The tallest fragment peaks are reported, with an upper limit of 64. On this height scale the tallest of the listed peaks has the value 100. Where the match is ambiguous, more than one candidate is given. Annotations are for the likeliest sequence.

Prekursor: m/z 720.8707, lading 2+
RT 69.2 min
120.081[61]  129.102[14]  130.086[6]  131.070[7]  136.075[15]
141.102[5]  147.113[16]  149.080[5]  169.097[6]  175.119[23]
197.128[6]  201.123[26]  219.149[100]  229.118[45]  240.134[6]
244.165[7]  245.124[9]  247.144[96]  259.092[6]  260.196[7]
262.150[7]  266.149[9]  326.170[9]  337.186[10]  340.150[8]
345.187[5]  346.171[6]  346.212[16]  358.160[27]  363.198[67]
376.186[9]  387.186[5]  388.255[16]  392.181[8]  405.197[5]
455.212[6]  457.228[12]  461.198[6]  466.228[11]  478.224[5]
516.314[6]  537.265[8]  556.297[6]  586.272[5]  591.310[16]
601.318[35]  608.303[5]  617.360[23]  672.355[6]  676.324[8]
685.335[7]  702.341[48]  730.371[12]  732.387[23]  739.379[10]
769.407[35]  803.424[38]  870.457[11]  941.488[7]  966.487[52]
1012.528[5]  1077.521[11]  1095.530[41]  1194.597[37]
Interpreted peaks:
- a2, 219.149
- b2, 247.144
- immonium F, 120.081
- y9, 966.487
- y10, 1095.530
- y8, 803.424
- y11, 1194.597
- y7, 732.387
- y6, 617.360
- y4, 388.255
- y1, 147.113
- b3, 346.212
- immonium Y, 136.075
- y1-H2O, 129.102
- y10-H2O, 1077.521
- internal FVE, 376.186
- internal VEY, 392.181
- y2, 260.196
- y5, 516.314
- y1-NH3, 130.086
Suggested sequence: VFVEYADTQGAIK, probability 99%
Backbone bonds with an ion: 10 of 12
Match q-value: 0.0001
Likely also present: VEEVVEPPAAEAATPAPVEEK (3+, m/z 721.37): b2 229.118, b3 358.160, y3 405.197, b4 457.228, b5 556.297, y5 601.318, y6 672.355, b6 685.335, y7 769.407, y8 870.457, y9 941.488, y10 1012.528

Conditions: Organism(s): Marchantia polymorpha. Proteins were proteolysed with trypsin. Peptides were fragmented with HCD and the spectra were recorded on Orbitrap Exploris 480.